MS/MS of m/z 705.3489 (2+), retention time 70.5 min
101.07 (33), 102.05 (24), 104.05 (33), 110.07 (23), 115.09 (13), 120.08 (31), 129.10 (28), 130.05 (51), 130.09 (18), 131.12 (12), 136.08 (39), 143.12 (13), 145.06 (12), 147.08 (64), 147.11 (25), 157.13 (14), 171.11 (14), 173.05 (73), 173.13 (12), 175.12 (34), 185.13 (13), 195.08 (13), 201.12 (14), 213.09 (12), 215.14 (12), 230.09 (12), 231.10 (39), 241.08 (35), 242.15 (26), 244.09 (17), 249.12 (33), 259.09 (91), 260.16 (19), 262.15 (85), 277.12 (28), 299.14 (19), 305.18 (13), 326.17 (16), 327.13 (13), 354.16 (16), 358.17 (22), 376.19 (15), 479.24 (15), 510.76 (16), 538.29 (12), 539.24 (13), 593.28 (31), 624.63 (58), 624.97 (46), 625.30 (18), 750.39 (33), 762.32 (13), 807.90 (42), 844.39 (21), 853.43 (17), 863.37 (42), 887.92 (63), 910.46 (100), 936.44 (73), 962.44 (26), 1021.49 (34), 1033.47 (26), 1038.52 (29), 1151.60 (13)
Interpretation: EEIQGFLNSSSAK (prob. 99%)
Modified residues: none; Elemental formula: C60H96N16O23; Monoisotopic mass: 1408.6834 Da; Intensity explained: 34%; Bond coverage: 8 of 12; Precursor neutral mass: 1408.683 Da
What each peak is: 101.07 immonium Q; 102.05 a1; 120.08 immonium F; 129.10 y1-18; 130.09 y1-17; 147.11 y1; 201.12 y2-17; 231.10 a2; 241.08 b2-18; 259.09 b2; 305.18 y3; 354.16 b3-18; 479.24 y5; 510.76 y10-18^2; 539.24 b5-18; 593.28 y6; 853.43 y8; 910.46 y9; 1021.49 y10-17; 1038.52 y10; 1151.60 y11

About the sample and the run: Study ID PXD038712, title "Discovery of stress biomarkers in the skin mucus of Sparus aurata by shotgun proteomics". The analysed material came from Sparus aurata. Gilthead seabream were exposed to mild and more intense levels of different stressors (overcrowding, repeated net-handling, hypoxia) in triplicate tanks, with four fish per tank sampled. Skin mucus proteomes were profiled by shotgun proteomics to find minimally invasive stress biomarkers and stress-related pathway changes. Peptides were produced with trypsin as the protease. MS used: Q Exactive.